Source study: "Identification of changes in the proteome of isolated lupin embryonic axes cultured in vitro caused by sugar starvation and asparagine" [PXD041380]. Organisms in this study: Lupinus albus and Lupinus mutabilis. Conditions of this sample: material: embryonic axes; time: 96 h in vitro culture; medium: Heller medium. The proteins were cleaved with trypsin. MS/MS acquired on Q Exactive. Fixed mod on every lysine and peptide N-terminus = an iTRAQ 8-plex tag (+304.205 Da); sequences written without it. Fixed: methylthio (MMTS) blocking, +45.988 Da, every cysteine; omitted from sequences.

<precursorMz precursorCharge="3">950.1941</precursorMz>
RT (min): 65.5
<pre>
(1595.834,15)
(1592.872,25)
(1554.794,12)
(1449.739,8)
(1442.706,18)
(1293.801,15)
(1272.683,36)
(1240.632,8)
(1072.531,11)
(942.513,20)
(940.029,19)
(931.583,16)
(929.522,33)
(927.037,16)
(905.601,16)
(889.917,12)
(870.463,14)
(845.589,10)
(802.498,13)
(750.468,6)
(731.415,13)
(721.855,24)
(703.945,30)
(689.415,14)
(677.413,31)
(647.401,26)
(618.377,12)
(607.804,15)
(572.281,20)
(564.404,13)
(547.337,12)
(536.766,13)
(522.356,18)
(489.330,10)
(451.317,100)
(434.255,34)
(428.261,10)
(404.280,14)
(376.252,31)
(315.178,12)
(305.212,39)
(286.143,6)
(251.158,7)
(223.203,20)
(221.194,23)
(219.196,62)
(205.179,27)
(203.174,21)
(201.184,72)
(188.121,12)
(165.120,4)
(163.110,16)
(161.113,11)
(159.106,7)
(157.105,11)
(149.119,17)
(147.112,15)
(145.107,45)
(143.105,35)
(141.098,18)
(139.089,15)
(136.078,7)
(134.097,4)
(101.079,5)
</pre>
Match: EHAIDSDAALDLPSKPEK
Assignment confidence: 0.99
Also possible: n/a
Mods: only the fixed ones
Theoretical neutral mass: 2847.5746 Da
Error: -5.0 ppm
Explained intensity: 31%
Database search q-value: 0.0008
Measured neutral mass: 2847.560 Da
Peaks accounted for:
305.212	whole tag
434.255	b1
451.317	y1
536.766	b7(2+)
572.281	b8(2+)
607.804	b9(2+)
647.401	y6(2+)
677.413	y3
703.945	y7(2+)
721.855	b11(2+)
870.463	b5
1072.531	b7
1293.801	y6
1442.706	b11